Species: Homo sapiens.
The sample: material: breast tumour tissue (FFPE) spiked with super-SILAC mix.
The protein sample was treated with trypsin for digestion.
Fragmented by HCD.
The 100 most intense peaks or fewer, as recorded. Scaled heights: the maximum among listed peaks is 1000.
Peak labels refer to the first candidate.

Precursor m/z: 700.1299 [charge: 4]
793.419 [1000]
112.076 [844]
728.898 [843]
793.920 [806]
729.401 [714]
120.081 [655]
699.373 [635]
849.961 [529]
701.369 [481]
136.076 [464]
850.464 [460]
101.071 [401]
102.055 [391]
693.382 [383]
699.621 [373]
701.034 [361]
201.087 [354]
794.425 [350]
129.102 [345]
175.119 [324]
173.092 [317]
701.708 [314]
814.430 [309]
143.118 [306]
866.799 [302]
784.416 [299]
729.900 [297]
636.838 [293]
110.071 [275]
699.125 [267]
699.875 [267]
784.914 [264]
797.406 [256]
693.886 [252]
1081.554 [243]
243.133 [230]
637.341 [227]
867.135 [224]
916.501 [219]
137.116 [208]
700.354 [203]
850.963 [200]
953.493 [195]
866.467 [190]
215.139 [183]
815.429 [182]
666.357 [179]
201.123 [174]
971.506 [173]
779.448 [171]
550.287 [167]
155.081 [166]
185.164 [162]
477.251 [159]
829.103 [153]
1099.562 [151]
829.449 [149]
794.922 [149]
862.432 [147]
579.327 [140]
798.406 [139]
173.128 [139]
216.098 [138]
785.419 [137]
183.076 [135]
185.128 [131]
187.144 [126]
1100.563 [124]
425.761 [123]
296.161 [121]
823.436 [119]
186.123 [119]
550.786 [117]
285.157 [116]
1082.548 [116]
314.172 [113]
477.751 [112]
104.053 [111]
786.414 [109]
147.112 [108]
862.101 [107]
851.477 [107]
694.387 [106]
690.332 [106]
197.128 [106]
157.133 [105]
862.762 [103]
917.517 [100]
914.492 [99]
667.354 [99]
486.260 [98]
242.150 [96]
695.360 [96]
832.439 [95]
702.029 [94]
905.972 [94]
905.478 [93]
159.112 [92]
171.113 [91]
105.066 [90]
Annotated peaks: 175.12 (y1 +R); 666.36 (y5); 779.45 (y6 +L); 916.50 (y7 +H); 579.33 (y9^2 +QL); 636.84 (y10^2 +D); 693.38 (y11^2 +I); 728.90 (y12^2 +A); 793.42 (y13^2 +E); 849.96 (y14^2 +L); 866.47 (y21^3); 201.09 (b2 +EA); 314.17 (b3 +L); 971.51 (b8); 486.26 (b8^2); 1099.56 (b9 +Q); 550.29 (b9^2); 832.44 (b21^3); 784.42 (y13-18^2); 905.48 (y15-17^2); 183.08 (b2-18); 296.16 (b3-18); 953.49 (b8-18); 477.25 (b8-18^2); 1081.55 (b9-18); 102.06 (a1); 173.09 (a2); 157.13 (int(AL-28)); 185.13 (int(AL)); 215.14 (int(LE-28)); 242.15 (int(QL)); 243.13 (int(LE)); 101.07 (Imm-Q); 110.07 (Imm-H); 136.08 (Imm-Y); 143.12 (Imm-K(ac)); 477.75 (b8-18^2 M+1); 550.79 (b9^2 M+1); 637.34 (y10^2 M+1); 667.35 (y5 M+1); 693.89 (y11^2 M+1); 694.39 (y11^2 M+2); 729.40 (y12^2 M+1); 729.90 (y12^2 M+2); 784.91 (y13-18^2 M+1); 785.42 (y13-18^2 M+2); 793.92 (y13^2 M+1); 794.43 (y13^2 M+2); 794.92 (y13^2 M+3); 850.46 (y14^2 M+1); 850.96 (y14^2 M+2); 866.80 (y21^3 M+1); 867.14 (y21^3 M+2); 905.97 (y15-17^2 M+1); 1082.55 (b9-18 M+1); 1100.56 (b9 M+1)
Ranked matches:
  EALEKTEK[Acetyl]QLEAIDQLHLEYAKR, probability 95%
Calculated mass: 2796.4658 Da | Precursor mass error: +8.8 ppm | Cleavages seen: 14 of 22 | From protein: Alpha-actinin-4 (ACTN4, O43707) | Species: Homo sapiens | Residues the ladder does not order: E1-A2, E4-K8, Q15-L16, E19-A21